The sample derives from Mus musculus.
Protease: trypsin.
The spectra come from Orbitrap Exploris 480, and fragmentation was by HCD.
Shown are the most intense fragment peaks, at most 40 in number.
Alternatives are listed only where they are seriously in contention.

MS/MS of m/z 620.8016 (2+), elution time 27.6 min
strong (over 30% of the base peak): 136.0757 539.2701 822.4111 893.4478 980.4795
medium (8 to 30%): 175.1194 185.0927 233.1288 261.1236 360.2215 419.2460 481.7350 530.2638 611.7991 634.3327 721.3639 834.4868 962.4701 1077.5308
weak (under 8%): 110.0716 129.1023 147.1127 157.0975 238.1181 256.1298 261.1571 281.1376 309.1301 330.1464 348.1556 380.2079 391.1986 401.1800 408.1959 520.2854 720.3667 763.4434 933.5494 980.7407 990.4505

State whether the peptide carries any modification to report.
The answer is no.

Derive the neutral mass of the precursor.
M = (m/z − 1.00728) × 2 = 1239.589 Da.

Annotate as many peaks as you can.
{"y1": 175.1194, "y4": 520.2854, "y5": 634.3327, "y6": 721.3639, "y7": 822.4111, "y8": 893.4478, "y9": 980.4795, "y10": 1077.5308, "y10++": 539.2701, "b2": 261.1236, "b3": 348.1556, "y9-H2O": 962.4701, "y9-H2O++": 481.7350, "y10-H2O++": 530.2638, "b3-H2O": 330.1464, "b4-H2O": 401.1800, "a2": 233.1288, "p-H2O++": 611.7991, "internal PS-CO": 157.0975, "internal PS": 185.0927, "internal PSA-H2O": 238.1181, "internal PSA": 256.1298, "Imm-Y": 136.0757}

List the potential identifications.
YPSATSNTPFR (0.99)

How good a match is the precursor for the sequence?
That is an error of +0.2 ppm, since the calculated m/z is 620.8015.